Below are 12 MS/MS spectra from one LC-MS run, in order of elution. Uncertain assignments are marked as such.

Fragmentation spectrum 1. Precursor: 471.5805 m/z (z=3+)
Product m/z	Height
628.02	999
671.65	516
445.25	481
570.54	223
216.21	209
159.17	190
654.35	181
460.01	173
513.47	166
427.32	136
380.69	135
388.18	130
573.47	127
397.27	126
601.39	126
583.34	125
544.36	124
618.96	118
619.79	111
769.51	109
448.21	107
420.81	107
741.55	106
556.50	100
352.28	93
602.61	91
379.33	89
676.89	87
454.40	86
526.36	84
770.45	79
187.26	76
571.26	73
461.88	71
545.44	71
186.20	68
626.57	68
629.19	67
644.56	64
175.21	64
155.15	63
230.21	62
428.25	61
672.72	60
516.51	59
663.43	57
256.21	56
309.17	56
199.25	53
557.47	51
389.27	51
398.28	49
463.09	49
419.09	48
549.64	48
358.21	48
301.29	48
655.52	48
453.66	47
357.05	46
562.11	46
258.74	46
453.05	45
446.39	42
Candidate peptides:
1. ASN[Deamidated]DRPPGTGGVKR [tentative]
2. ASNDR[Deamidated]PPGTGGVKR [doubtful]
The peaks do not settle the modification site.
Identified fragments under the best match:
b2: 159.17
y1: 175.21
y11^3: 380.69
y13^3: 448.21
y11^2: 570.54
y12-18^2: 618.96
y12^2: 628.02
y13^2: 671.65

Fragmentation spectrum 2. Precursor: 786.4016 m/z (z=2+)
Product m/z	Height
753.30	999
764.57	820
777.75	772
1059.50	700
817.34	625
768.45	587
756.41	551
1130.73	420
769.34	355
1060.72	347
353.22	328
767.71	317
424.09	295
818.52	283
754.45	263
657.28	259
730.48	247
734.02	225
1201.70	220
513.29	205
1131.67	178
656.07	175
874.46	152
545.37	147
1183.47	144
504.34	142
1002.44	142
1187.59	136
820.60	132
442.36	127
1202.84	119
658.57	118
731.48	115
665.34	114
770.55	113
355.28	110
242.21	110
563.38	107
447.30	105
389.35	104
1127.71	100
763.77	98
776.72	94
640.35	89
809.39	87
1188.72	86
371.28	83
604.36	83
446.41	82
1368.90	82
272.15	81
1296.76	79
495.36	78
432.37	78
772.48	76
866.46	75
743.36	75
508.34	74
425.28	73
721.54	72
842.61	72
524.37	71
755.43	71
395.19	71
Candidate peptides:
1. ELQAAGK[Carbamidomethyl]SPEDLEK [fairly confident]
Modifications: carbamidomethylation on K7
Calculated monoisotopic mass: 1570.7839 Da
Stretches of unproven order: E1-L2, P9-E10, E13-K14
Identified fragments:
b3-18: 353.22
b3: 371.28
y3: 389.35
b4-18: 424.09
b4: 442.36
b5-18: 495.36
y4: 504.34
b5: 513.29
y12^2: 665.34
y6: 730.48
y6 13C: 731.48
prec-18^2: 777.75
y7: 817.34
y7 13C: 818.52
b8: 842.61
y8: 1002.44
y9: 1059.50
y10: 1130.73
y10 13C: 1131.67
b11: 1183.47
y11: 1201.70
y11 13C: 1202.84
b12: 1296.76

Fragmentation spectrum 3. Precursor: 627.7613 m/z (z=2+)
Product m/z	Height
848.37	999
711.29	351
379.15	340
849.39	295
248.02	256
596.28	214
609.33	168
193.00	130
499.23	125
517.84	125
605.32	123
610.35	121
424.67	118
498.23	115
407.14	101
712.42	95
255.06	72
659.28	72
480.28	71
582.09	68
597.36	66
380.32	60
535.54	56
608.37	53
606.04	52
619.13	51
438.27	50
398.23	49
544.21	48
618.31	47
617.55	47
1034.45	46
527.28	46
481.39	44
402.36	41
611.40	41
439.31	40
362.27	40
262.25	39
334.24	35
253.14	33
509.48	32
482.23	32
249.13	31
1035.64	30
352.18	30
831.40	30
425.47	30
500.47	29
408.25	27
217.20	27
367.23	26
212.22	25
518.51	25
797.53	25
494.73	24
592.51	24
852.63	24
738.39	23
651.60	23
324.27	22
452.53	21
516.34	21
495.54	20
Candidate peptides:
1. [Carbamidomethyl]-YWHDNC[Carbamidomethyl]FR [fairly confident]
Modifications: carbamidomethylation on the N-terminus and carbamidomethylation on C6
Calculated monoisotopic mass: 1253.5036 Da
Stretches of unproven order: C6-R8
Identified fragments:
a1: 193.00
a2: 379.15
b2: 407.14
b2 13C: 408.25
y6^2: 424.67
y3: 482.23
a3: 516.34
y7^2: 517.84
b3: 544.21
y4: 596.28
y4 13C: 597.36
b4: 659.28
y5: 711.29
y5 13C: 712.42
y6-17: 831.40
y6: 848.37
y6 13C: 849.39
y7: 1034.45
y7 13C: 1035.64

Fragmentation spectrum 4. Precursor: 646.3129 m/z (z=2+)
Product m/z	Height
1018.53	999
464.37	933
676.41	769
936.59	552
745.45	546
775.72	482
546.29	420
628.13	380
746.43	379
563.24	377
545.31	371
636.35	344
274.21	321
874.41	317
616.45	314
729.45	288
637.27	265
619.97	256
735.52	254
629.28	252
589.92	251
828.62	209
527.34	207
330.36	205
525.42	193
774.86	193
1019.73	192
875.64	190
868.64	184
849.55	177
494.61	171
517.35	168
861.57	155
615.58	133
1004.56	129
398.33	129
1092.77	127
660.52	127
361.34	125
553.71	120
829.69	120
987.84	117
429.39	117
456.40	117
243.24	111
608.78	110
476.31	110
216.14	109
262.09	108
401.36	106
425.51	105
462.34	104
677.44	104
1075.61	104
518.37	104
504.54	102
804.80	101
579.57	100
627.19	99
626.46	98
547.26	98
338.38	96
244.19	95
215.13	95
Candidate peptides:
1. IC[Carbamidomethyl]N[Deamidated]QVLVC[Carbamidomethyl]ER [tentative]
2. IC[Carbamidomethyl]NQ[Deamidated]VLVC[Carbamidomethyl]ER [doubtful]
The peaks do not settle the modification site.
Identified fragments under the best match:
b2: 274.21
a3: 361.34
y3: 464.37
b4: 517.35
y4: 563.24
y9^2: 589.92
b5: 616.45
y5: 676.41
y5 13C: 677.44
b6: 729.45
y6: 775.72
b7: 828.62
b7 13C: 829.69
y8: 1018.53

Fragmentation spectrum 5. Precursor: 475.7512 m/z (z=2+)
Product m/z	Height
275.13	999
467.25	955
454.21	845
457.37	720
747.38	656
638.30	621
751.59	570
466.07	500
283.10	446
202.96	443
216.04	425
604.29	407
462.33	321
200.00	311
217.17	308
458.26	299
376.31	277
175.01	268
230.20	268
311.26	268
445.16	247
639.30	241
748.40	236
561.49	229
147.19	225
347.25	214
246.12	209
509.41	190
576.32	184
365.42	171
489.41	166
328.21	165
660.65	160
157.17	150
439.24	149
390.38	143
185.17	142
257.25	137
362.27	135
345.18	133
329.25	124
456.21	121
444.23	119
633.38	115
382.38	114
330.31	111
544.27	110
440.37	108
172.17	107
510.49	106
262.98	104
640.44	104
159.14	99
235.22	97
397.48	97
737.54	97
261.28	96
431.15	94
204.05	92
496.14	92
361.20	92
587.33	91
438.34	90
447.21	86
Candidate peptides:
1. [Carbamyl]-GVFDVDKK [doubtful]
2. AQFDTLQK [doubtful]
More than one peptide fits the precursor and some of the fragments.
Identified fragments under the best match:
y1: 147.19
a2: 172.17
b2: 200.00
y2-18: 257.25
y2: 275.13
b3: 347.25
y3: 390.38
b4-18: 444.23
b4: 462.33
y4: 489.41
y5: 604.29
y6: 751.59

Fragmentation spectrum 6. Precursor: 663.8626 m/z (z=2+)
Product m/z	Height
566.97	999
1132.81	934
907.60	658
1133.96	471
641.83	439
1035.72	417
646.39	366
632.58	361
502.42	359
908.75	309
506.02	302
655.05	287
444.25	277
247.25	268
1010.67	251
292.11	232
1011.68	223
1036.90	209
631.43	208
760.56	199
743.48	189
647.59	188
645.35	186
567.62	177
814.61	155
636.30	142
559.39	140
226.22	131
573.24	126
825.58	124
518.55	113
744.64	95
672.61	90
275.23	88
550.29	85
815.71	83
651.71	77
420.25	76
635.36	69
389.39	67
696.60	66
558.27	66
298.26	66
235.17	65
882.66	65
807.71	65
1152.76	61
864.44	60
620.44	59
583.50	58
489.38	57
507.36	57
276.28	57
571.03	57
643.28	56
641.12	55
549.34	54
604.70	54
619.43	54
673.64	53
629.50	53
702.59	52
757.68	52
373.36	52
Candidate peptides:
1. H[Carbamidomethyl]PKFEEILTR [tentative]
2. [Carbamidomethyl]-HPKFEEILTR [doubtful]
The peaks do not settle the modification site.
Identified fragments under the best match:
b2-17: 275.23
y2: 276.28
b2: 292.11
y3: 389.39
b3: 420.25
y4: 502.42
y8^2: 518.55
b4-18: 549.34
b4-17: 550.29
y9^2: 566.97
y5: 631.43
prec-18^2: 655.05
y6-17: 743.48
y6-17 13C: 744.64
y6: 760.56
b6: 825.58
y7: 907.60
y7 13C: 908.75
y8: 1035.72
y8 13C: 1036.90
y9: 1132.81
y9 13C: 1133.96
b9: 1152.76

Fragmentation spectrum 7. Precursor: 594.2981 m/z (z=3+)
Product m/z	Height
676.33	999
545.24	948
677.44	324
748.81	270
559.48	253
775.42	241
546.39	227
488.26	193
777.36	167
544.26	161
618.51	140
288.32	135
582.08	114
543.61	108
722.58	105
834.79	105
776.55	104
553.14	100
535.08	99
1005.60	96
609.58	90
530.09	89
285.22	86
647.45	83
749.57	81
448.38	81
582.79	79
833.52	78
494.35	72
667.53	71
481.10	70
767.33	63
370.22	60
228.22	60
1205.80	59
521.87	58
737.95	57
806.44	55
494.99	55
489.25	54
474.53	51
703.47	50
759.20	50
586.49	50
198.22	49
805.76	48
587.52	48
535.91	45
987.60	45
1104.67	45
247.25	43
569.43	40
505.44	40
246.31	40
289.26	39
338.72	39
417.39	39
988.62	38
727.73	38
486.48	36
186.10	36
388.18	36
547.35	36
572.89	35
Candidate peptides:
1. [Carbamidomethyl]-LINDYVSNQTQGMIK [tentative]
Identified fragments:
a3: 370.22
y4: 448.38
b9^2 or y10^2: 553.14
b11^2: 667.53
b5: 676.33
b6: 775.42
b6 13C: 776.55
b9: 1104.67

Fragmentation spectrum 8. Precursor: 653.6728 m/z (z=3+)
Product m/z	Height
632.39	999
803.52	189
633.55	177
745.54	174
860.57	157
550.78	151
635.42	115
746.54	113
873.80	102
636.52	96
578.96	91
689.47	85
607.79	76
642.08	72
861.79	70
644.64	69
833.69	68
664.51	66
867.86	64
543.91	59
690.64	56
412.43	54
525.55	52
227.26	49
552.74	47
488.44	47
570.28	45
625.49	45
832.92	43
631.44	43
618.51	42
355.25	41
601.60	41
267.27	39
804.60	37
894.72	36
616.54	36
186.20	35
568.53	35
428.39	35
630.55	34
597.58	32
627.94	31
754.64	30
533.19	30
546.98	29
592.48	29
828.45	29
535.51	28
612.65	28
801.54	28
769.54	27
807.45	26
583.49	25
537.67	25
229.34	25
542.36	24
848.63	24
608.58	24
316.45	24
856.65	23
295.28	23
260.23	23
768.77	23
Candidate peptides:
1. ANVK[Carbamidomethyl]GYLGPEQLPDC[Carbamidomethyl]LK [tentative]
2. [Carbamidomethyl]-ANVKGYLGPEQLPDC[Carbamidomethyl]LK [doubtful]
The peaks do not settle the modification site.
Identified fragments under the best match:
b2: 186.20
y2: 260.23
b3-18: 267.27
b10^2: 543.91
y10^2: 578.96
y5: 632.39
y5 13C: 633.55
y11^2: 635.42
b12^2: 664.51
y6: 745.54
b7: 803.52
b7 13C: 804.60
b8: 860.57

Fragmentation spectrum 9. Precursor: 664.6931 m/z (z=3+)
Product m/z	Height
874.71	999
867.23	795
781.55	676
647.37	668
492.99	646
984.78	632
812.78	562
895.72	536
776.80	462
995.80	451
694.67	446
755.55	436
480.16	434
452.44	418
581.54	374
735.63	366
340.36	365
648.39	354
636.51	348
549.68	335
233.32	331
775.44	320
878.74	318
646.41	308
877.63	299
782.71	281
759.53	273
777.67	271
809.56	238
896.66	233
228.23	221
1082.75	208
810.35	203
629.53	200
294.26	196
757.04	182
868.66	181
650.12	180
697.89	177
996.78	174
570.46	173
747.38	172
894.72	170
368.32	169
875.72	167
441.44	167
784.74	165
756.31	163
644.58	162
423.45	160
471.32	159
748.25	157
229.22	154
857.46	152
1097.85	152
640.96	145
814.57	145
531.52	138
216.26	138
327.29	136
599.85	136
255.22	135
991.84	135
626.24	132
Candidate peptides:
1. [Carbamidomethyl]-AVEKLSVEALNSLTGEFK [doubtful]
2. AVEK[Carbamidomethyl]LSVEALNSLTGEFK [doubtful]
3. AVE[Carbamidomethyl]KLSVEALNSLTGEFK [doubtful]
The peaks do not settle the modification site.
Identified fragments under the best match:
b2: 228.23
y2: 294.26
y3: 423.45
y4: 480.16
b9^2: 492.99
b10^2: 549.68
y5: 581.54
b12^2: 650.12
y6: 694.67
b14^2: 757.04
y7: 781.55
y7 13C: 782.71
b7: 784.74
y8-18: 877.63
y8: 895.72
y8 13C: 896.66
b9: 984.78
b10: 1097.85

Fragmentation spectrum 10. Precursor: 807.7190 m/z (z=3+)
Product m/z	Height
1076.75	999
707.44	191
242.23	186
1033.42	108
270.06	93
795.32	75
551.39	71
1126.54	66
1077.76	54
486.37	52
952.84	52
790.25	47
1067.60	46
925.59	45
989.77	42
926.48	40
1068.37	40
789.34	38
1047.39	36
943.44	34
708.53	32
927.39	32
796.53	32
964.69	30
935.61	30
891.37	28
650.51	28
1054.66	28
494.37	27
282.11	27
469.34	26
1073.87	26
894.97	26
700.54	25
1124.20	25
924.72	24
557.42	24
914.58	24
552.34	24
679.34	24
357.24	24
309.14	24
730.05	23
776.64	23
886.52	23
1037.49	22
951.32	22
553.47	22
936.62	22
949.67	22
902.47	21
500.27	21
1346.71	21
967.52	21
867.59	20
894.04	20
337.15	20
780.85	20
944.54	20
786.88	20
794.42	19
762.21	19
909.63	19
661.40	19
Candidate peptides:
1. [Carbamidomethyl]-LVSSENFDDYMKEVGVGFATR [tentative]
Identified fragments:
a2: 242.23
b2: 270.06
b3: 357.24
y4: 494.37
y5: 551.39
y5 13C: 552.34
y6: 650.51
y7: 707.44
y7 13C: 708.53
b15^2: 886.52
y9: 935.61
y9 13C: 936.62
b8: 949.67
b17^2: 964.69
y17^2: 989.77
y18^2: 1033.42
y19^2: 1076.75
b20^2: 1124.20

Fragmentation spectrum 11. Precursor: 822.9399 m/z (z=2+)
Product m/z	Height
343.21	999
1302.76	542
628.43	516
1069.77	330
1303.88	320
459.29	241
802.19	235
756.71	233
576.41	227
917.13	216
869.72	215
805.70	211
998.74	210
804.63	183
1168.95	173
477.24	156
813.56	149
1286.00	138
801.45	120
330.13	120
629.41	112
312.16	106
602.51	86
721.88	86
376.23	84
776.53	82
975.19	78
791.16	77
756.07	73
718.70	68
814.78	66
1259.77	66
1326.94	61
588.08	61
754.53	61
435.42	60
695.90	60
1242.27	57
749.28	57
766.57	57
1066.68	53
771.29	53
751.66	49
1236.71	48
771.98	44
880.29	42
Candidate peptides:
1. [Carbamyl]-ANTFVAELKGLDPAR [fairly confident]
Modifications: carbamylation on the N-terminus
Calculated monoisotopic mass: 1643.8631 Da
Stretches of unproven order: A1-T3, G10-D12, P13-R15
Identified fragments:
b3-18: 312.16
b3: 330.13
y3: 343.21
y8^2: 435.42
b4-18: 459.29
b4: 477.24
b5: 576.41
y6: 628.43
y7: 756.71
b7: 776.53
y8: 869.72
y9: 998.74
y10: 1069.77
y11: 1168.95
b12: 1302.76
b12 13C: 1303.88

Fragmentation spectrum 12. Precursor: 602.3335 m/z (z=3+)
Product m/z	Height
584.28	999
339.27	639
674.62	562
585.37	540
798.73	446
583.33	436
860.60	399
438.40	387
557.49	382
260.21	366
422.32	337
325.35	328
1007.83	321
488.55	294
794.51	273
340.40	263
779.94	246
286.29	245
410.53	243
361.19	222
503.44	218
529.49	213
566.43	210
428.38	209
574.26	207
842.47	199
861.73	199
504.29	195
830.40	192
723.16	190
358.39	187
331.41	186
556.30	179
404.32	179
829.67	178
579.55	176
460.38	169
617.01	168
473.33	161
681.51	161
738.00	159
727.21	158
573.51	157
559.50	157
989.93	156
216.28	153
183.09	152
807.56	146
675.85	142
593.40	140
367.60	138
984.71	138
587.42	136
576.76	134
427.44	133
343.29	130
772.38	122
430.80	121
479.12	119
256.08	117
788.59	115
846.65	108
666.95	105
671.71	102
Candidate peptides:
1. LK[Carbamidomethyl]AEEVAFWTELLAK [doubtful]
2. LKAEE[Carbamidomethyl]VAFWTELLAK [doubtful]
3. LKAE[Carbamidomethyl]EVAFWTELLAK [doubtful]
4. [Carbamidomethyl]-LKAEEVAFWTELLAK [doubtful]
The peaks do not settle the modification site.
Identified fragments under the best match:
y3: 331.41
y4-17: 427.44
b9-18^2: 557.49
b9^2: 566.43
y5: 573.51
b10^2: 617.01
y6: 674.62
b11^2: 681.51
b12^2: 738.00
b13^2: 794.51
b7: 798.73
b14^2: 830.40
y14^2: 846.65
y7: 860.60
y7 13C: 861.73
y8: 1007.83

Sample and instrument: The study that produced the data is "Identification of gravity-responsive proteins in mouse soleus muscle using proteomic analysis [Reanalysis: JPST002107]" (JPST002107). The origin of the sample is Mus musculus. The sample: strain: C57BL/6J; material: soleus muscle; treatment: spaceflight. Digestion: trypsin. Acquired on LTQ Orbitrap Elite. Low-resolution MS/MS; allow 0.5 m/z on fragment masses.